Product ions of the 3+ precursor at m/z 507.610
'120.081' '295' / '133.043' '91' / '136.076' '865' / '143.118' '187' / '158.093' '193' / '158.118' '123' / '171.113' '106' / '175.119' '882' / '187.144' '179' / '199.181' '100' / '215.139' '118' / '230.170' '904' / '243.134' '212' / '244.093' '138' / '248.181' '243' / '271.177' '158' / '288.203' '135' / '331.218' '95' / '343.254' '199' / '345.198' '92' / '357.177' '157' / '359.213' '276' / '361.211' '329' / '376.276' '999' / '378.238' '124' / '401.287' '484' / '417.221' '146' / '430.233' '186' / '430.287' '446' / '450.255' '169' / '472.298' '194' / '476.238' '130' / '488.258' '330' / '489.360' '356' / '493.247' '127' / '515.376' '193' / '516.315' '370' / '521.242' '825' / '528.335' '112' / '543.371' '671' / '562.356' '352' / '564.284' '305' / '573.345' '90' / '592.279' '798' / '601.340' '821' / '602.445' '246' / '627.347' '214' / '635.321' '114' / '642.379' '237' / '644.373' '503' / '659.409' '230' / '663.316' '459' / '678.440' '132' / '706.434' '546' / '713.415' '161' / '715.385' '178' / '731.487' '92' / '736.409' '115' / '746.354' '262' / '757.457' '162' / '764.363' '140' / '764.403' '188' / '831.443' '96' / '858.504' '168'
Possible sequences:
1. (tmt)-MC(cam)AATLQDIIR (confidence 0.99)
Chemical formula: C61[13C]4H114N17[15N]O19S2
Theoretical neutral mass: 1519.8054 Da
Intensity explained: 42%
Bonds covered: 10 of 10
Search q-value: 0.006
Measured neutral mass: 1519.808 Da
Cleavage: one end was not made by the enzyme
Order not shown by the fragments: none
Fragment assignments: 133.04 imm(C(cam)); 158.09 y(1)-NH3+; 175.12 y(1)+; 230.17 tag ion; 271.18 y(2)-NH3+; 288.20 y(2)+; 357.18 int LQD; 361.21 b(1)+; 401.29 y(3)+; 493.25 a(2)+; 516.32 y(4)+; 521.24 b(2)+; 564.28 a(3)+; 592.28 b(3)+; 627.35 y(5)-NH3+; 635.32 a(4)+; 644.37 y(5)+; 663.32 b(4)+; 746.35 b(5)-H2O+; 757.46 y(6)+; 764.36 b(5)+; 858.50 y(7)+

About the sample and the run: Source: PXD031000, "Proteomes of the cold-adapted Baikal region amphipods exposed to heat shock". Recorded for this sample: organism: Eulimnogammarus cyaneus; material: whole body; mixed conditions: heat shock (24.6 °C, 24 h), control 6 °C before and after exposition, pooled reference. The protease here was trypsin. The peptides were measured on Q Exactive. Note that fragments of known charge are reported as if singly charged.